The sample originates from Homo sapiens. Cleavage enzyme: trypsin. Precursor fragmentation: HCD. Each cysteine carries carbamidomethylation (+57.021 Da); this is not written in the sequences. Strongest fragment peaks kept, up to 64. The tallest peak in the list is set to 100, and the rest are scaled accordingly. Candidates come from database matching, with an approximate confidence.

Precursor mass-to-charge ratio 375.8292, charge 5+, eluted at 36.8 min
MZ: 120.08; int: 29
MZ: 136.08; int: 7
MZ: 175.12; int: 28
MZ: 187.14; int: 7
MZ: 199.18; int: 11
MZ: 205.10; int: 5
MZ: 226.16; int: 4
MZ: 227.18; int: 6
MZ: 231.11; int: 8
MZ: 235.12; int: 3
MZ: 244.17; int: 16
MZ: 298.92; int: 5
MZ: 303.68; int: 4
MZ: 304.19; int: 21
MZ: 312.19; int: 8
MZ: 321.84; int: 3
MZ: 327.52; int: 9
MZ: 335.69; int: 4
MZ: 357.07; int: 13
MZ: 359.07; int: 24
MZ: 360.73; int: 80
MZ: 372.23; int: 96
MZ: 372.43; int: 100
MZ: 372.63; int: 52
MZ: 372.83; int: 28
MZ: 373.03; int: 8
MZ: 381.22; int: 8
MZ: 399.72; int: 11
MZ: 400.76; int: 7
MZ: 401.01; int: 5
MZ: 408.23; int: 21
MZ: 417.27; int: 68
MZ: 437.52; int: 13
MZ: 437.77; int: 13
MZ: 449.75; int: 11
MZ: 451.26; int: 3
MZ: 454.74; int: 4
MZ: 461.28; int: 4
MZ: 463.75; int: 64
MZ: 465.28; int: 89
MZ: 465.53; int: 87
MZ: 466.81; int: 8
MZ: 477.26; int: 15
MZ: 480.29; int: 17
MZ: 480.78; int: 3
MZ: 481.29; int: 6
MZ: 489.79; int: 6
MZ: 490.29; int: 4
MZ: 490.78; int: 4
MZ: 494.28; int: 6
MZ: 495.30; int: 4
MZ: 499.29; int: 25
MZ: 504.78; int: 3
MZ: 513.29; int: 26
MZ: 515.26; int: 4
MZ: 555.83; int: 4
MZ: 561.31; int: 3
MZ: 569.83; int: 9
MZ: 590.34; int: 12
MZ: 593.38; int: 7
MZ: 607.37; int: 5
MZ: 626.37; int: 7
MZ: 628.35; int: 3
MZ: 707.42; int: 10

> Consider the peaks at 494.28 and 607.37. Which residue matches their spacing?
The interval measures 113.09 and matches leucine or isoleucine (L/I), residue mass 113.08.

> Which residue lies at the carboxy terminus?
Arginine, symbol R.

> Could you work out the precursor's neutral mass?
That works out to 1874.110 Da: (m/z − 1.00728) × 5.

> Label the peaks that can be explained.
y1 175.12 | y3 494.28 | y4 607.37 | y4++ 304.19 | y5++ 360.73 | y6++ 417.27 | y7++ 466.81 | b6++ 408.23 | y3-NH3 477.26 | y4-NH3 590.34 | b5-NH3++ 335.69 | b6-NH3++ 399.72 | b7-NH3++ 463.75 | b9-NH3++ 569.83 | b10-NH3++ 626.37 | prec-H2O^5 372.23 | prec-NH3^5 372.43 | LL-CO internal 199.18 | LL internal 227.18 | F immonium 120.08 | Y immonium 136.08 | prec-NH3^5 13C 372.63 | prec-NH3^5 13C2 372.83 | prec-NH3^5 13C3 373.03

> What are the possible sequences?
QFVRRQQVLLLYRR
Match confidence: confident
Next best: none found

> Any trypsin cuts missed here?
Count: 3. Location: after R4, R5 and R13.